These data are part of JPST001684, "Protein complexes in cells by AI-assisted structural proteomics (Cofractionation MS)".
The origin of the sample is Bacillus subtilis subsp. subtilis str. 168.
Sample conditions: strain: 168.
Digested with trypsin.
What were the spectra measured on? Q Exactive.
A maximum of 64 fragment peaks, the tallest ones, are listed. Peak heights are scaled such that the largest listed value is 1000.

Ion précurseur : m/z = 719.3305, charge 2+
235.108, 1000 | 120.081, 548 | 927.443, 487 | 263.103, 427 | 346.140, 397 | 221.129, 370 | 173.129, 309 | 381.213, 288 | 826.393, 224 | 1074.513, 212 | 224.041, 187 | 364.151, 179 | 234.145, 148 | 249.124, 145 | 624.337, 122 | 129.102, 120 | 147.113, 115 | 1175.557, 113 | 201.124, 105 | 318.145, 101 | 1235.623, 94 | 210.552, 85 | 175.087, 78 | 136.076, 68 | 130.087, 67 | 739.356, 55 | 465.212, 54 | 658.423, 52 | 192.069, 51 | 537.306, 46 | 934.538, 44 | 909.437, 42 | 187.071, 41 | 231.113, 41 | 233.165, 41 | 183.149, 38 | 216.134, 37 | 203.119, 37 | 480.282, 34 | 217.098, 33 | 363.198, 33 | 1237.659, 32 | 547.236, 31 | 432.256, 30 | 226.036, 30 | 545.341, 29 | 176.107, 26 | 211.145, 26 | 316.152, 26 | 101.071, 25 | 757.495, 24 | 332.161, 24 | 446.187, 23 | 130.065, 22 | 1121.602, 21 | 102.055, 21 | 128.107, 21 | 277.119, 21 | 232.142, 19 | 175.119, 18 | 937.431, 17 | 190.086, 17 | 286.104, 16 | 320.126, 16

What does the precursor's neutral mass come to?
A neutral mass of 1436.646 Da follows from (m/z − 1.00728) × 2.

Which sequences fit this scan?
DFTFTSDSGVFSK (secure, 99%)

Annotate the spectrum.
120.081 → F immonium
129.102 → y1-H2O
130.087 → y1-NH3
147.113 → y1
216.134 → y2-H2O
221.129 → internal FT-CO
231.113 → internal FT-H2O
234.145 → y2
235.108 → a2
249.124 → internal FT
263.103 → b2
346.140 → b3-H2O
364.151 → b3
381.213 → y3
480.282 → y4
537.306 → y5
624.337 → y6
826.393 → y8
909.437 → y9-H2O
927.443 → y9
1074.513 → y10
1175.557 → y11

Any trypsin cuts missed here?
No missed sites.

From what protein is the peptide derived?
Uncharacterized protein YbxB (ybxB, P37872), residues 27 to 39.